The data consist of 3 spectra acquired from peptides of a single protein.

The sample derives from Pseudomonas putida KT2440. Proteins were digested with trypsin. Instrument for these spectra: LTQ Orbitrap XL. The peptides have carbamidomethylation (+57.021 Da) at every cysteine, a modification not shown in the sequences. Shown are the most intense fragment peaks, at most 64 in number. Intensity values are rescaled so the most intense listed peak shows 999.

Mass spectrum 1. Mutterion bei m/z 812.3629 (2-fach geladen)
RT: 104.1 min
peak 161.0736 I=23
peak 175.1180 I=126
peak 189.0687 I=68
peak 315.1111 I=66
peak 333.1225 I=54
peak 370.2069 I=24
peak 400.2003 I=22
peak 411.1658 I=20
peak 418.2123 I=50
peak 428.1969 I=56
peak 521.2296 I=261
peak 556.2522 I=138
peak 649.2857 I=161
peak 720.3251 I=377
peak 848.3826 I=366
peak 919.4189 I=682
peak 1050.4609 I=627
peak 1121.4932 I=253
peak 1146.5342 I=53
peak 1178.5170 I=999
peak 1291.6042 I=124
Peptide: GMGSLGAMAQAQGSSDR - 0.99
Peak assignments: 1178.5170 -> y12; 919.4189 -> y9; 1050.4609 -> y10; 720.3251 -> y7; 848.3826 -> y8; 521.2296 -> y5; 1121.4932 -> y11; 649.2857 -> y6; 556.2522 -> b7-18; 175.1180 -> y1; 1291.6042 -> y13; 189.0687 -> b2; 315.1111 -> b4-18; 428.1969 -> b5-18; 333.1225 -> b4; 161.0736 -> a2

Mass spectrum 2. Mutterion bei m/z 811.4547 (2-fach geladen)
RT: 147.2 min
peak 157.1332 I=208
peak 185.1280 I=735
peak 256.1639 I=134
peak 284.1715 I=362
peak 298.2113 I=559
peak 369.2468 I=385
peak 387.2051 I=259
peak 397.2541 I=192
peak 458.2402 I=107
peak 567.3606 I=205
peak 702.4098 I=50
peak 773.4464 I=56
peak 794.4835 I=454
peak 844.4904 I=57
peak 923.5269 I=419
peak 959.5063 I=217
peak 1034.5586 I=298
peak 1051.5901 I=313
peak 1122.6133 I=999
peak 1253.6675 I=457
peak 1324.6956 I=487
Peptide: LAIAMAQEGGIGIIHK - 0.99
Peak assignments: 1122.6133 -> y11; 185.1280 -> b2; 298.2113 -> b3; 1324.6956 -> y13; 1253.6675 -> y12; 794.4835 -> y8; 923.5269 -> y9; 369.2468 -> b4; 284.1715 -> y2; 1051.5901 -> y10; 1034.5586 -> y10-17; 387.2051 -> int(AIAM); 157.1332 -> a2; 567.3606 -> y5; 397.2541 -> y3; 256.1639 -> int(AIA)
Probably mixed in: LADSDYDAAAETIIR (2+), giving 702.4098 -> y6; 773.4464 -> y7; 844.4904 -> y8; 959.5063 -> y9

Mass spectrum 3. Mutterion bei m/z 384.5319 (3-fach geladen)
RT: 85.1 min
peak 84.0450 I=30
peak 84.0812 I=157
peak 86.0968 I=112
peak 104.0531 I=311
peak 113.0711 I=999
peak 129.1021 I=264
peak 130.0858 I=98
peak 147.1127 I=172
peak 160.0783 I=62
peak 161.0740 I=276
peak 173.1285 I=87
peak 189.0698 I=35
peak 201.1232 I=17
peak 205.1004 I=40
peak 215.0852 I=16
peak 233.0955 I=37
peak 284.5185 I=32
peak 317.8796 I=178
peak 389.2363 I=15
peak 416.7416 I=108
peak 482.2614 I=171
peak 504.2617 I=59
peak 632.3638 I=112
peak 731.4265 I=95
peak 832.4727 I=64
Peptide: GMMTVKDIEK - 0.99
Peak assignments: 104.0531 -> imm M; 161.0740 -> a2; 129.1021 -> y1-18; 147.1127 -> y1; 482.2614 -> y8^2; 84.0812 -> imm K-17; 632.3638 -> y5; 86.0968 -> imm L/I; 416.7416 -> y7^2; 130.0858 -> y1-17; 731.4265 -> y6; 173.1285 -> int(TV-28); 832.4727 -> y7; 504.2617 -> y4; 205.1004 -> int(MT-28); 233.0955 -> int(MT); 189.0698 -> b2; 84.0450 -> imm E-18; 201.1232 -> int(TV); 215.0852 -> int(MT-18); 389.2363 -> y3

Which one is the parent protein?
Inosine-5'-monophosphate dehydrogenase (guaB, Q88P22).

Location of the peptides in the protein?
LAIAMAQEGGIGIIHK (57-72), GMMTVKDIEK (193-202), GMGSLGAMAQAQGSSDR (386-402).

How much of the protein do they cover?
43 of the 489 residues, or 9%.